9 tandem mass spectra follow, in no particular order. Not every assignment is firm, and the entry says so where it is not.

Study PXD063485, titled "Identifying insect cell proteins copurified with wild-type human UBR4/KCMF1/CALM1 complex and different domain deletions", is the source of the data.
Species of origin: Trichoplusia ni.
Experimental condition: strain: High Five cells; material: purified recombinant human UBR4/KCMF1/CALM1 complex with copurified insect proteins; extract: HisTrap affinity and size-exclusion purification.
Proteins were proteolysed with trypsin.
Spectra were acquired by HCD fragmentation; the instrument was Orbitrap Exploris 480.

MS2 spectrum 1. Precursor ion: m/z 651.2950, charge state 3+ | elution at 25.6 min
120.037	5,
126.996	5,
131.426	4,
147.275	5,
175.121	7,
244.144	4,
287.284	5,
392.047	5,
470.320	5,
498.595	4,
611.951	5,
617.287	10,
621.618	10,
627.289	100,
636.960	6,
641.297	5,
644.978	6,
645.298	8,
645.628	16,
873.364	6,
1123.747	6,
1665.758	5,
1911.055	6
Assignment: unknown

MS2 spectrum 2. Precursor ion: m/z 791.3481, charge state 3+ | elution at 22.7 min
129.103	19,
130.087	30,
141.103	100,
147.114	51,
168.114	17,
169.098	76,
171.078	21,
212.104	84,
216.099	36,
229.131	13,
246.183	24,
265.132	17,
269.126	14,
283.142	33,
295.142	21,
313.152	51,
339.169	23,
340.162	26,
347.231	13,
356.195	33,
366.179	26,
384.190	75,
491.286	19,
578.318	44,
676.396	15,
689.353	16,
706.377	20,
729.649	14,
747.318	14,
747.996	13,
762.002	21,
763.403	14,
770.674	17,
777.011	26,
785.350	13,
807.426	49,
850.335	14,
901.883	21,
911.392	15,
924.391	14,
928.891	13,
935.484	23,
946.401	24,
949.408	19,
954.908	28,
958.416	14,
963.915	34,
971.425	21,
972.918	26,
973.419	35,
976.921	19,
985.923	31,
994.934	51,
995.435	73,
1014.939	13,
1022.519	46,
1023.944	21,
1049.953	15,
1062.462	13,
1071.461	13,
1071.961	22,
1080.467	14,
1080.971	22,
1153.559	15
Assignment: no peptide assigned

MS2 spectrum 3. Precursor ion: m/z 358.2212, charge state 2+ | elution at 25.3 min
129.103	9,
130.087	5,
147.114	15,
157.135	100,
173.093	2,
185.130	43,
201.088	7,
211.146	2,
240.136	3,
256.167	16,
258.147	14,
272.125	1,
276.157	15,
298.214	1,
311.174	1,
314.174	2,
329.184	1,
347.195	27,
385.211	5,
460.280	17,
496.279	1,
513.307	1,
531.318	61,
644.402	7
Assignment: unidentified

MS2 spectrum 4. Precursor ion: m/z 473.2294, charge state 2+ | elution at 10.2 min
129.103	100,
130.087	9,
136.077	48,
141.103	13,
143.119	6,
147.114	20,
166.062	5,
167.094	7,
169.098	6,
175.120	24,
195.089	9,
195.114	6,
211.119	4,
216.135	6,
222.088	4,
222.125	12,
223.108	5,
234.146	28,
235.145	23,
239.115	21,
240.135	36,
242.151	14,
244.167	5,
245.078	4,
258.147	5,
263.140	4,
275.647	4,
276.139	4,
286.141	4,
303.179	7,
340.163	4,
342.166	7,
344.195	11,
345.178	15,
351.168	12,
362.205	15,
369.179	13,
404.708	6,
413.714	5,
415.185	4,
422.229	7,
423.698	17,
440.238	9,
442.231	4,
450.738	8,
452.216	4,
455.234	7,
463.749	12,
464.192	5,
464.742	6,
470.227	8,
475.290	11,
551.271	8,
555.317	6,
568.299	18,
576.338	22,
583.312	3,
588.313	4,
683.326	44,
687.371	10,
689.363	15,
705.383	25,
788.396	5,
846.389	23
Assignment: VYDQHQR
Conf.: fairly confident
Competing matches: nothing close
Labelled peaks:
136.077: imm. Y
175.120: y1
235.145: a2
263.140: b2
276.139: y4-NH3^2
303.179: y2
342.166: y5^2
415.185: y6-NH3^2
422.229: y3-H2O
423.698: y6^2
440.238: y3
551.271: y4-NH3
568.299: y4
683.326: y5
846.389: y6

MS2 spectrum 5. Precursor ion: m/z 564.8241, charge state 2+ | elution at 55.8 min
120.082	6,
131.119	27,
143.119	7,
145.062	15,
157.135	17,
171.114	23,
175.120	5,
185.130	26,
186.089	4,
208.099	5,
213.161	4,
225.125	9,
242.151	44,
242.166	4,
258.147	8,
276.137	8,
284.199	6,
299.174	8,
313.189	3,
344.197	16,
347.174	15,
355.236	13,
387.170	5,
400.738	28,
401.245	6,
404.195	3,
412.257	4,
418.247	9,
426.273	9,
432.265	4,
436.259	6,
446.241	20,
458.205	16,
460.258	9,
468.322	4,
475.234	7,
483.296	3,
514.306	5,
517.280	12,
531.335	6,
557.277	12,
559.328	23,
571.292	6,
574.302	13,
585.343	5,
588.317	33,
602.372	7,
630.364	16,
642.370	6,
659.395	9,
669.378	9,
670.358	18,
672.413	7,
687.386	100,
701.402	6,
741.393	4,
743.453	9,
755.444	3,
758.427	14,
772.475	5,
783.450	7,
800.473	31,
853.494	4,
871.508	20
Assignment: unassigned

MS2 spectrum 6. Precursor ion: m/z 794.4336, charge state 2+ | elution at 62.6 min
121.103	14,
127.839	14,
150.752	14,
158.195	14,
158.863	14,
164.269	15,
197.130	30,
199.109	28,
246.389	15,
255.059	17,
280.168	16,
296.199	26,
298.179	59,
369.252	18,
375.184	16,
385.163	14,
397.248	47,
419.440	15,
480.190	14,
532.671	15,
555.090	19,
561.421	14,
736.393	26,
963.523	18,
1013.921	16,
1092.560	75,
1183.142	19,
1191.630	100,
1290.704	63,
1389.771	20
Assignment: not identified

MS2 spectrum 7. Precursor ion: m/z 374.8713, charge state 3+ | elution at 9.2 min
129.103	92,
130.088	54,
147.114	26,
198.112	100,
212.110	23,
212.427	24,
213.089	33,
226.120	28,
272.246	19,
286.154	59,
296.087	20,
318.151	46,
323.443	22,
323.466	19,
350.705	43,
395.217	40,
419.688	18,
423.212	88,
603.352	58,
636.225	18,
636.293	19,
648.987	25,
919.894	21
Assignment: no reliable match

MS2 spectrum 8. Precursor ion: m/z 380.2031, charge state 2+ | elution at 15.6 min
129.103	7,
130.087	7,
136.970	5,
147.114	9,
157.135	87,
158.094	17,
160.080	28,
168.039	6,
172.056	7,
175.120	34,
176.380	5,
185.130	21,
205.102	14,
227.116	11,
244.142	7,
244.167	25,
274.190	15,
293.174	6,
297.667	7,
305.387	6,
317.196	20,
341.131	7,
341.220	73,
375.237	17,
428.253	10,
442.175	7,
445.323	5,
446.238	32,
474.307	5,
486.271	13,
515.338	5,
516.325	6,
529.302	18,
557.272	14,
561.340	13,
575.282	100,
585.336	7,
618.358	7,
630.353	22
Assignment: unassigned

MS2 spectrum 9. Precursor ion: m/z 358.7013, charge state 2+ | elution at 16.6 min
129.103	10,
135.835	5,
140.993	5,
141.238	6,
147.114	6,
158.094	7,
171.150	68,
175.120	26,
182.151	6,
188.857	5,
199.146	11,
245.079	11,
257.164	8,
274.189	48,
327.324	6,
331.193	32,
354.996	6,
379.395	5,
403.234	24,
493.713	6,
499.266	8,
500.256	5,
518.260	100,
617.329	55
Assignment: unknown